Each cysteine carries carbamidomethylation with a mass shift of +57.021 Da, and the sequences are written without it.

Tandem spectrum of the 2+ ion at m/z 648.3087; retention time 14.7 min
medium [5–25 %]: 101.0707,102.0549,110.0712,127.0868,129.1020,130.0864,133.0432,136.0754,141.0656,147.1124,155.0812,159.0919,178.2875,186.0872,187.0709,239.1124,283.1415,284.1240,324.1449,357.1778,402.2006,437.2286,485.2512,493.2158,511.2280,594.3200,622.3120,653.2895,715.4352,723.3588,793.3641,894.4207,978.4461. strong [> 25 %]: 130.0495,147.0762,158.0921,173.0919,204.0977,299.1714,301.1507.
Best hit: NALWHTGNTPGQ, probability 0.99
Modified residues: none | Calculated mass: 1294.6054 Da | Precursor mass error: -2.0 ppm | Cleavages seen: 9 of 11 | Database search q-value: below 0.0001 | Order not fixed by the main ion series: N1-A2, G7-N8
Annotation: y1 at 147.0762, y2 at 204.0977, y3 at 301.1507, y4 at 402.2006, b2 at 186.0872, b3 at 299.1714, b4 at 485.2512, b5 at 622.3120, b6 at 723.3588, b8 at 894.4207, y1-NH3 at 130.0495, y2-NH3 at 187.0709, y3-H2O at 283.1415, y3-NH3 at 284.1240, y8-H2O at 793.3641, b9-NH3 at 978.4461, a2 at 158.0921, PG-CO internal at 127.0868, PG internal at 155.0812, HT internal at 239.1124, WH internal at 324.1449, LWH internal at 437.2286, Q immonium at 101.0707, H immonium at 110.0712, W immonium at 159.0919

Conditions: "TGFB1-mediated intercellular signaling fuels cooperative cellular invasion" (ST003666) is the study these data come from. organism=Homo sapiens. The proteins were cleaved with trypsin. Instrument = Thermo Orbitrap Fusion Lumos Tribrid; fragmentation = HCD.